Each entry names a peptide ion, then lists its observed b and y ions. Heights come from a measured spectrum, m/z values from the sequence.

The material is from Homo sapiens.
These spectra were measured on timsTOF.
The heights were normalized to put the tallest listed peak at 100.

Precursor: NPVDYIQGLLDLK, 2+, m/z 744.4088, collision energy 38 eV
'260.20': 90 <y(2)>
'311.17': 67 <b(3)>
'375.22': 100 <y(3)>
'426.20': 76 <b(4)>
'488.31': 88 <y(4)>
'589.26': 49 <b(5)>
'601.39': 67 <y(5)>
'658.41': 100 <y(6)>
'702.35': 38 <b(6)>
'786.47': 69 <y(7)>
'899.56': 40 <y(8)>
'1000.51': 91 <b(9)>
'1062.62': 55 <y(9)>
'1177.65': 28 <y(10)>

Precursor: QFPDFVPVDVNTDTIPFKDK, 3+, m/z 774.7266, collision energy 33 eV
'276.13': 51 <b(2)>
'634.36': 7 <y(5)>
'635.28': 23 <b(5)>
'696.85': 17 <y(12)++>
'734.35': 45 <b(6)>
'746.39': 100 <y(13)++>
'794.91': 66 <y(14)++>
'844.45': 66 <y(15)++>
'917.98': 57 <y(16)++>
'930.47': 44 <b(8)>
'963.51': 31 <y(8)>
'1024.02': 52 <y(18)++>
'1178.61': 37 <y(10)>

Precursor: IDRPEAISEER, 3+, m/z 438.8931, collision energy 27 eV
'304.16': 40 <y(2)>
'385.22': 29 <b(3)>
'433.20': 52 <y(3)>
'441.74': 48 <b(8)++>
'520.24': 71 <y(4)>
'543.78': 35 <y(9)++>
'601.29': 100 <y(10)++>
'611.31': 48 <b(5)>
'633.32': 36 <y(5)>
'682.35': 16 <b(6)>
'704.36': 47 <y(6)>
'795.44': 29 <b(7)>
'833.40': 32 <y(7)>
'930.45': 33 <y(8)>